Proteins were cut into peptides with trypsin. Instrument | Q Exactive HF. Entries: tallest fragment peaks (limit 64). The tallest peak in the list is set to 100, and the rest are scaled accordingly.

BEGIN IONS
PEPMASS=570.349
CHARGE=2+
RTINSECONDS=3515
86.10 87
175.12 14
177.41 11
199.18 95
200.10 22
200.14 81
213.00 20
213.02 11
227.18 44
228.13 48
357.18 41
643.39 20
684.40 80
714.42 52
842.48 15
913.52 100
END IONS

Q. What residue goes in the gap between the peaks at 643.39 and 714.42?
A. With a residue mass of 71.04, alanine (A) matches the gap of 71.03.

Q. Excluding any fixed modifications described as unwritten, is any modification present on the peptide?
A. No reportable modification.

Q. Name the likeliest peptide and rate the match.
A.
#1 LIAQAAQGVLR	0.99

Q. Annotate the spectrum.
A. 175.12 y1+ | 643.39 y6+ | 714.42 y7+ | 842.48 y8+ | 913.52 y9+ | 227.18 b2+ | 199.18 a2+ | 200.10 int AQ | 86.10 Imm-L/I

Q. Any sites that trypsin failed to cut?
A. No missed cleavages.

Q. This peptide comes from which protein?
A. NAD-dependent succinate-semialdehyde dehydrogenase (NMQ05_14295, A0ACD4B3R4, Microbacterium maritypicum), residues 246 to 256.